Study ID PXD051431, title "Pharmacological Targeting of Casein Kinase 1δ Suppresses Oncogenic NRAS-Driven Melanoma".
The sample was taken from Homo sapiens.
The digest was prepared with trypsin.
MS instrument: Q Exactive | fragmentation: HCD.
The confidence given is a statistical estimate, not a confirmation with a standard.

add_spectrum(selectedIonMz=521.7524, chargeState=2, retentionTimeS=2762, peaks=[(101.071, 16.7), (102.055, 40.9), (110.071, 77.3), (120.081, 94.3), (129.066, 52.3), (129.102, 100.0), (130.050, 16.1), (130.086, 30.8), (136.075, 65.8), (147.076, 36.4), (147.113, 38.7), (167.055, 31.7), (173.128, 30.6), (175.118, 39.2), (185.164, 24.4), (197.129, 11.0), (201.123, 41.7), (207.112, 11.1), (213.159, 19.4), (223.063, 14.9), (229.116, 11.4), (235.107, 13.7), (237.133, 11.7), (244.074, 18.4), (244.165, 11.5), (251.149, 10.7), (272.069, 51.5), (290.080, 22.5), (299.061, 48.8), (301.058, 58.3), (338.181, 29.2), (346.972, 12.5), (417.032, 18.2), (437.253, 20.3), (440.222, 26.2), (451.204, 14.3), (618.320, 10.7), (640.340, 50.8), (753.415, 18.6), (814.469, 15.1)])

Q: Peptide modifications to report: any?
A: Yes, it has carbamidomethylation on C2.

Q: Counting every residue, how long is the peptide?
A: Length: 9 residues.

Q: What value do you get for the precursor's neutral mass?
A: 1041.490 Da, from (m/z − 1.00728) × 2.

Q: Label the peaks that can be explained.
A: {"101.071": "immonium Q", "102.055": "a1", "110.071": "immonium H", "129.066": "y1-H2O", "130.050": "y1-NH3", "147.076": "y1", "272.069": "b2-H2O", "290.080": "b2", "338.181": "SIH internal", "437.253": "SIHV internal", "440.222": "y4", "640.340": "y6"}

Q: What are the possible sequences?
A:
- EC(+57.02)ISIHVGQ - near certain, 98%

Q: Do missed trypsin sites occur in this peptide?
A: No site was missed.

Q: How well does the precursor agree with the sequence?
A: The theoretical value, m/z 521.7529, yields a relative error of -1.0 ppm.

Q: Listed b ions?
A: b2.

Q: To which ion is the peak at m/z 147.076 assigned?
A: Ion y1 is the peak at m/z 147.076: the last residue (Q), charge 1+.